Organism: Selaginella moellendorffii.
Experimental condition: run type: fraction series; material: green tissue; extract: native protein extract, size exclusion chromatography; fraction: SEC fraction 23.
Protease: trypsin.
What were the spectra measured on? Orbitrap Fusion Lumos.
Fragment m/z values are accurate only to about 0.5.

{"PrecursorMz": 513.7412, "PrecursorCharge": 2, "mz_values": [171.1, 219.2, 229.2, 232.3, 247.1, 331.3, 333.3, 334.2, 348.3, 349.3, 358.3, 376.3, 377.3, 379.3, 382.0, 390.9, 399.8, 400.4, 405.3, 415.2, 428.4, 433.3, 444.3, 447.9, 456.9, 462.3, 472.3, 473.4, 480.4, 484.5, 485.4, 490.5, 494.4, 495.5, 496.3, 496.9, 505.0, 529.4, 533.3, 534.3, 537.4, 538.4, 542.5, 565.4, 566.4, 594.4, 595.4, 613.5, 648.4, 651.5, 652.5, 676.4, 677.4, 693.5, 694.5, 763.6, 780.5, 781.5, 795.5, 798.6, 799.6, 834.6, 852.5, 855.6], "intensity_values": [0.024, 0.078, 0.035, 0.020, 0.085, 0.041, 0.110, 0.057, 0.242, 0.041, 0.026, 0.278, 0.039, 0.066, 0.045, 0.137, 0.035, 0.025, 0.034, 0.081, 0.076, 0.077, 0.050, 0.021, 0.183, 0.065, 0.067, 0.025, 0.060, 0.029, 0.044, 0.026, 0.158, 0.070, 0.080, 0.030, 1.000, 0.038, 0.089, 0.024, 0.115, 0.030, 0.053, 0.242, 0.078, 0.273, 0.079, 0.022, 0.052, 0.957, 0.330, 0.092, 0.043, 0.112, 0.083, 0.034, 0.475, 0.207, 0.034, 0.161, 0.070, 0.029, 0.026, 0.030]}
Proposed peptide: GGGGFGGGFGTR, high, 99%
Precursor mass error: -0.0 ppm
Share of listed intensity explained: 72%
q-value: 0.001
Residues the ladder does not order: G10-T11
Annotation: 505.0 (parent-H2O++), 651.5 (y7+), 780.5 (y8-H2O+), 652.5 (y7+ isotope), 376.3 (b5+), 594.4 (y6+), 348.3 (a5+), 456.9 (y10++), 798.6 (y8+), 390.9 (y8-H2O++), 537.4 (y5+), 333.3 (y3+), 676.4 (b9-H2O+), 694.5 (b9+), 415.2 (b6-H2O+), 595.4 (y6+ isotope), 433.3 (b6+), 799.6 (y8+ isotope), 472.3 (b7-H2O+), 480.4 (y4+), 485.4 (y11++), 677.4 (b9-H2O+ isotope), 377.3 (b5+ isotope), 529.4 (b8-H2O+), 229.2 (b4+), 405.3 (a6+), 538.4 (y5+ isotope), 855.6 (y9+), 490.5 (b7+), 852.5 (b11+), 358.3 (b5-H2O+), 473.4 (b7-H2O+ isotope)